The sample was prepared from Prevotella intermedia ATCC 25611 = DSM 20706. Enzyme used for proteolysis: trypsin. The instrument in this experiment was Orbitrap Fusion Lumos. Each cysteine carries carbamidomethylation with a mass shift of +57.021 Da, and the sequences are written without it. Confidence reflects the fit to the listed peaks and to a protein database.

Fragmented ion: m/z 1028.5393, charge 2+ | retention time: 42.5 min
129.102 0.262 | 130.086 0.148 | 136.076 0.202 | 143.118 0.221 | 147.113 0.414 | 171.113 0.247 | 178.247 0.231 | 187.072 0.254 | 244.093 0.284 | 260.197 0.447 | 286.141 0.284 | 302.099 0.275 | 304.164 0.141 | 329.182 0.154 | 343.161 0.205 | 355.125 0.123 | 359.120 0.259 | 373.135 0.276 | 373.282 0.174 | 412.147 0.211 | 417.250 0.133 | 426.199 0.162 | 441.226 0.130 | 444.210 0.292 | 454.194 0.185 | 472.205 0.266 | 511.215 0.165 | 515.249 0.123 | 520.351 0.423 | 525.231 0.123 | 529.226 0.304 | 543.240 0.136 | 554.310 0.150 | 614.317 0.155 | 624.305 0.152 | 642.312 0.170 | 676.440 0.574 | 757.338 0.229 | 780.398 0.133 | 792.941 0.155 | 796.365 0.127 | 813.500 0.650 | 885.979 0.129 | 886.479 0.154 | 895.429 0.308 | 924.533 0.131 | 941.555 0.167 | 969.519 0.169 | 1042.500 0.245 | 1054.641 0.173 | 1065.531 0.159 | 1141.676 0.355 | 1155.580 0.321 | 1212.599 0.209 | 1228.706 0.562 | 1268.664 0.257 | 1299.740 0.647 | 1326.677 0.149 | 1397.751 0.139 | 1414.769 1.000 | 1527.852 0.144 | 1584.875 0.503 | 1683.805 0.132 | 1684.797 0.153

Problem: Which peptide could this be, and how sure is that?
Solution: VADGEGIDASSLQHGVFIIK
Estimated confidence: 99%

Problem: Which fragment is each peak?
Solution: 147.11 [y1] | 260.20 [y2] | 373.28 [y3] | 520.35 [y4] | 676.44 [y6] | 813.50 [y7] | 941.56 [y8] | 1054.64 [y9] | 1141.68 [y10] | 1228.71 [y11] | 1299.74 [y12] | 1414.77 [y13] | 1527.85 [y14] | 1584.88 [y15] | 792.94 [y15++] | 885.98 [y17++] | 171.11 [b2] | 286.14 [b3] | 343.16 [b4] | 472.21 [b5] | 529.23 [b6] | 642.31 [b7] | 757.34 [b8] | 1683.81 [b17] | 129.10 [y1-H2O] | 130.09 [y1-NH3] | 924.53 [y8-NH3] | 1397.75 [y13-NH3] | 454.19 [b5-H2O] | 511.22 [b6-H2O] | 624.31 [b7-H2O] | 143.12 [a2] | 444.21 [a5] | 614.32 [a7] | 187.07 [internal-AD] | 244.09 [internal-ADG] | 302.10 [internal-DGE] | 304.16 [internal-GVF] | 329.18 [internal-SLQ] | 359.12 [internal-DGEG] | 373.14 [internal-ADGE] | 417.25 [internal-GVFI] | 441.23 [internal-HGVF] | 886.48 [y17++ isotope] | 1684.80 [b17 isotope]

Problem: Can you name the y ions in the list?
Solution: y1, y2, y3, y4, y6, y7, y8, y9, y10, y11, y12, y13, y14, y15 and y17.

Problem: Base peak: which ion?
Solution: Peak m/z 1414.769 -> y13: the last 13 residues (DASSLQHGVFIIK), charge 1+.

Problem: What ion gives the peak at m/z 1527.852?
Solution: m/z 1527.852 corresponds to y14, i.e. the last 14 residues (IDASSLQHGVFIIK), charge 1+.